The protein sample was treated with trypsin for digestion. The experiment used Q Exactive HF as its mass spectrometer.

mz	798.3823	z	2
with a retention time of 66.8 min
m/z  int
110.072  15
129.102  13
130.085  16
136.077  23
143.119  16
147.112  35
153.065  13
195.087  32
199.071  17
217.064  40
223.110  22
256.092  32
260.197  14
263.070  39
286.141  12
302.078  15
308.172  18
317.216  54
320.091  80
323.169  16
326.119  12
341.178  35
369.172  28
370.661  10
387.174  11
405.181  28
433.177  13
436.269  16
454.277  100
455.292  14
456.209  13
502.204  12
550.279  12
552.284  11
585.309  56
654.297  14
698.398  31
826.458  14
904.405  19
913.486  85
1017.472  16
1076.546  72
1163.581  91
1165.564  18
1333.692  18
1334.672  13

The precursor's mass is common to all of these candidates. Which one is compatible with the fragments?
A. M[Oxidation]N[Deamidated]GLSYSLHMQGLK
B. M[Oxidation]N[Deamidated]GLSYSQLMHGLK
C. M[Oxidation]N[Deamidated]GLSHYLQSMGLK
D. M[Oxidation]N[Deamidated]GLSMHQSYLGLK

Option B, M[Oxidation]N[Deamidated]GLSYSQLMHGLK.

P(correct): 0.99
Marked peaks:
147.112	y1
260.197	y2
317.216	y3
454.277	y4
585.309	y5
698.398	y6
826.458	y7
913.486	y8
1076.546	y9
1163.581	y10
1333.692	y12
263.070	b2
320.091	b3
433.177	b4
129.102	y1-H2O
130.085	y1-NH3
199.071	b2-CH4SO
256.092	b3-CH4SO
302.078	b3-H2O
456.209	b5-CH4SO
502.204	b5-H2O
405.181	a4
195.087	internal-HG
286.141	internal-N[Deamidated]GL
308.172	internal-HGL
110.072	H immonium
136.077	Y immonium